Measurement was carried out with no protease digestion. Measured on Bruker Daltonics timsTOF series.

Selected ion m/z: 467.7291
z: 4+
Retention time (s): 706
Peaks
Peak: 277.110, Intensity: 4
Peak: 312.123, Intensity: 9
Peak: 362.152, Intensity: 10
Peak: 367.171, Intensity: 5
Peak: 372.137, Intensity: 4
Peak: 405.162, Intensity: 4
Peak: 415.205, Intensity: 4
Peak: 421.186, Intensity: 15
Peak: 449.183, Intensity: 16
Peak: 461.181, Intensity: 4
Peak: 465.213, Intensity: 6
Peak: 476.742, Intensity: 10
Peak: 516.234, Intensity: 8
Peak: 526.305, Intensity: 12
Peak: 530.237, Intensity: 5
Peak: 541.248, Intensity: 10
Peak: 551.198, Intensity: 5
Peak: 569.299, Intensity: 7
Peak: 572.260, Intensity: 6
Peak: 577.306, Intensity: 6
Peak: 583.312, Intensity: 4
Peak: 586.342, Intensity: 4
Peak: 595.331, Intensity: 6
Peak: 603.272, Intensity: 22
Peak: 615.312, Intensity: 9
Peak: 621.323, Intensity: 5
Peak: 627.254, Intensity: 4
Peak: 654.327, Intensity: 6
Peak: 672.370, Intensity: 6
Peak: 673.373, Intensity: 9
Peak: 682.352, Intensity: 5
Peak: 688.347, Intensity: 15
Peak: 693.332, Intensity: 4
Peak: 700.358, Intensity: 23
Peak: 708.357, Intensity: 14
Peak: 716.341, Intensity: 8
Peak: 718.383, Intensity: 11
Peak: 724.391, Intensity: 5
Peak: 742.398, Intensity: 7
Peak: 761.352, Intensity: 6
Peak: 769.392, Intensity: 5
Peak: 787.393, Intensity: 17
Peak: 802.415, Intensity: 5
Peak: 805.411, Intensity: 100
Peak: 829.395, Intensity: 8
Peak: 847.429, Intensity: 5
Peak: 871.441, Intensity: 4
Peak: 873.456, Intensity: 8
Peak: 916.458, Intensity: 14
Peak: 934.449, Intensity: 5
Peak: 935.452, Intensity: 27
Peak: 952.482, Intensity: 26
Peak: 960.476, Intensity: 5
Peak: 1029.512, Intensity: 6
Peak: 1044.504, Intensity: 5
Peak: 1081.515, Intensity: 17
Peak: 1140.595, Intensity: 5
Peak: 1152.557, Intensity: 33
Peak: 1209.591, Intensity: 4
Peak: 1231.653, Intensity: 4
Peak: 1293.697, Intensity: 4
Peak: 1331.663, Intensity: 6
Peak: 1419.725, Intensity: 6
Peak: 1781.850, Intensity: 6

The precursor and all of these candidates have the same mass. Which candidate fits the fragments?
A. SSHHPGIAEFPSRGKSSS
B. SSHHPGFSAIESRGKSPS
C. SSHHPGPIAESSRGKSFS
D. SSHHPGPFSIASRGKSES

Best fit: A
How many b and y ions match? 16 for A, 8 for B, 5 for C and 6 for D.

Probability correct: 0.99
Peak annotations: [(312.123, "b3"), (362.152, "int. SHH"), (421.186, "a4"), (449.183, "b4"), (465.213, "y5"), (476.742, "y9 2+"), (526.305, "int. PSRGK"), (541.248, "y10 2+"), (603.272, "b6"), (615.312, "int. PGIAEF"), (621.323, "y6"), (688.347, "a7"), (693.332, "b13-H2O 2+"), (708.357, "y7"), (716.341, "b7"), (769.392, "b8-H2O"), (787.393, "b8"), (805.411, "y8"), (829.395, "b16-H2O 2+"), (847.429, "y16 2+"), (934.449, "y9-H2O"), (935.452, "y9-NH3"), (952.482, "y9"), (1081.515, "y10"), (1152.557, "y11"), (1419.725, "y14")]